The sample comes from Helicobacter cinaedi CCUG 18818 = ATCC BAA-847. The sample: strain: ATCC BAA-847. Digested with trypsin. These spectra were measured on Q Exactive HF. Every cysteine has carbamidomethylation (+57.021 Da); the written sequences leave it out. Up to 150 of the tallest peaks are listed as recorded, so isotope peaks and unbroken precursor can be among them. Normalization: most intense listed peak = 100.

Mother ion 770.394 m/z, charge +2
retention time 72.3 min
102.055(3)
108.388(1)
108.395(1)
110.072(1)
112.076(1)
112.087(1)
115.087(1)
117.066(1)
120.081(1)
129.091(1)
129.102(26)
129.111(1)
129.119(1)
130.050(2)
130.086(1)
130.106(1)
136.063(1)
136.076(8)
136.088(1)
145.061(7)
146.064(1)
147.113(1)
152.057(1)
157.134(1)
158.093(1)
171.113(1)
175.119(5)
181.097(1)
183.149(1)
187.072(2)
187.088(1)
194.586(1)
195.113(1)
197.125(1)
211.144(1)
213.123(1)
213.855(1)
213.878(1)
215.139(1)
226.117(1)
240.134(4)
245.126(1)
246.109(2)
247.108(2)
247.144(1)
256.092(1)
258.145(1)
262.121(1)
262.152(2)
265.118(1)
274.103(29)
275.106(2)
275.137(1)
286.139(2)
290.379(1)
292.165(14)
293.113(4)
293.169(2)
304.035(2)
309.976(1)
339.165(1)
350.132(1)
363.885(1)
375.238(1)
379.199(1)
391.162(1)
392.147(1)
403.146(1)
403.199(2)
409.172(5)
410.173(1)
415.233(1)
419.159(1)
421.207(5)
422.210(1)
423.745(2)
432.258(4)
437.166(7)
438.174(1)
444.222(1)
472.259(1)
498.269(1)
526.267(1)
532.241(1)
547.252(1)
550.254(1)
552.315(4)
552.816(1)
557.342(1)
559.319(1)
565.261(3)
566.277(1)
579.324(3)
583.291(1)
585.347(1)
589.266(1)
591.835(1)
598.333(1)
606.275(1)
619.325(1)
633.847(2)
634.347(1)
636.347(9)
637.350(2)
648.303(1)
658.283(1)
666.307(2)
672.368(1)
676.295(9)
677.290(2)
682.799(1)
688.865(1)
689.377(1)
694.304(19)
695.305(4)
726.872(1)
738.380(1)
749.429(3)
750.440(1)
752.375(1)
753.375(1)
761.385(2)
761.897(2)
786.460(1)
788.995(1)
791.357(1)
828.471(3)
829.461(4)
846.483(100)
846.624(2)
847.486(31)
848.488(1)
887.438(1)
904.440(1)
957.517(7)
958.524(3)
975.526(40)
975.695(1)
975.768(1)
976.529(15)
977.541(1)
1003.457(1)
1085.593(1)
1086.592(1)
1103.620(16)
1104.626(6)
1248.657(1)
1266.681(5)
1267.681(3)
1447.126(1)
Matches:
  SGEYKEPLGFGISR, 0.99
Modifications: none
Formula: C69H106N18O22
Calculated monoisotopic mass: 1538.7729 Da
Matched intensity: 83%
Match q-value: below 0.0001
Taxon: Helicobacter cinaedi
Observed mass: 1538.773 Da
Assignments: immonium E at 102.055, immonium R-NH3 at 112.087, a2 at 117.066, immonium F at 120.081, immonium Y at 136.076, b2 at 145.061, b2 13C at 146.064, y1-NH3 at 158.093, int LG at 171.113, y1 at 175.119, int PL-CO at 183.149, int GE at 187.072, int PL at 211.144, int KE-H2O at 240.134, y2-NH3 at 245.126, a3 at 246.109, b3-H2O at 256.092, int KE at 258.145, y2 at 262.152, int EY-CO at 265.118, b3 at 274.103, b3 13C at 275.106, int YK at 292.165, int EY at 293.113, int YK 13C at 293.169, int GEY at 350.132, y3 at 375.238, int EYK-H2O at 403.199, a4 at 409.172, a4 13C at 410.173, y4-NH3 at 415.233, b4-H2O at 419.159, int EYK at 421.207, int EYK 13C at 422.210, y8^2 at 423.745, y4 at 432.258, b4 at 437.166, b4 13C at 438.174, int PLGFG at 472.259, b5-H2O at 547.252, int EYKE at 550.254, y10^2 at 552.315, y10^2 13C at 552.816, b5 at 565.261, y5 at 579.324, y6-NH3 at 619.325, y11^2 at 633.847, y11^2 13C at 634.347, y6 at 636.347, y6 13C at 637.350, a6 at 666.307, b6-H2O at 676.295, b6 at 694.304, b6 13C at 695.305, y13^2 at 726.872, y7 at 749.429, prec-H2O^2 at 761.385, b7 at 791.357, y8-H2O at 828.471, y8-NH3 at 829.461, y8 at 846.483, y8 13C at 847.486, y8 13C2 at 848.488, b8 at 904.440, y9-H2O at 957.517, y9-H2O 13C at 958.524, y9 at 975.526, y9 13C at 976.529, y10-NH3 at 1086.592, y10 at 1103.620, y10 13C at 1104.626, y11 at 1266.681, y11 13C at 1267.681